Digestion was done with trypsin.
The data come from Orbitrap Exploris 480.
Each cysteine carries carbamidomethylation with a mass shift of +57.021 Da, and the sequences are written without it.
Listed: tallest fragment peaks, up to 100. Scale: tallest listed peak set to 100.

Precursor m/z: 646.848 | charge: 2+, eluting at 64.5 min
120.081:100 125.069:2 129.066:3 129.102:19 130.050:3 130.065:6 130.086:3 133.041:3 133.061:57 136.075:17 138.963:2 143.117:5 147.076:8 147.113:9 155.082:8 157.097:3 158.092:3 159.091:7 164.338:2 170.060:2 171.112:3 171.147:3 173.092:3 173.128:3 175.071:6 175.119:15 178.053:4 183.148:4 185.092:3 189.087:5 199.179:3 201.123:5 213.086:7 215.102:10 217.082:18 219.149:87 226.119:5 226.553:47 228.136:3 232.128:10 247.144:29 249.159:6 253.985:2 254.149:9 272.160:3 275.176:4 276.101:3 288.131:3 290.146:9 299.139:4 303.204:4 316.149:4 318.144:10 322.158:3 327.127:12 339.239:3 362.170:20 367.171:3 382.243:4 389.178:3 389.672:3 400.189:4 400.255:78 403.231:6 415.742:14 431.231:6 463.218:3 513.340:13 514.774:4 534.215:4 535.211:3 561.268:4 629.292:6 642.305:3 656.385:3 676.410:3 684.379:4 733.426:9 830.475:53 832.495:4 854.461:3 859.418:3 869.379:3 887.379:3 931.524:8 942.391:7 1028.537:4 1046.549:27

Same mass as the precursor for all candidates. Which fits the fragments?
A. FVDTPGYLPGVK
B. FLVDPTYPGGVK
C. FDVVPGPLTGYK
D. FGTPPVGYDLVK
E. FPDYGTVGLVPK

Option A. Per candidate, the matched b and y ions number 13 for A, 2 for B, 3 for C, 1 for D and 2 for E.

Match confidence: very strong, 99%
Peak annotations: 147.113 -> y1 +K, 303.204 -> y3 +GV, 400.255 -> y4 +P, 513.340 -> y5 +L, 676.410 -> y6 +Y, 733.426 -> y7 +G, 830.475 -> y8 +P, 415.742 -> y8²⁺, 931.524 -> y9 +T, 1046.549 -> y10 +D, 247.144 -> b2 +FV, 362.170 -> b3 +D, 463.218 -> b4 +T, 129.102 -> y1-H2O, 130.086 -> y1-NH3, 382.243 -> y4-H2O, 1028.537 -> y10-H2O, 514.774 -> y10-H2O²⁺, 219.149 -> a2, 155.082 -> internal PG, 157.097 -> internal GV, 189.087 -> internal DT-CO, 215.102 -> internal VD, 217.082 -> internal DT, 254.149 -> internal PGV, 316.149 -> internal VDT, 318.144 -> internal PGY, 431.231 -> internal PGYL, 120.081 -> F immonium, 136.075 -> Y immonium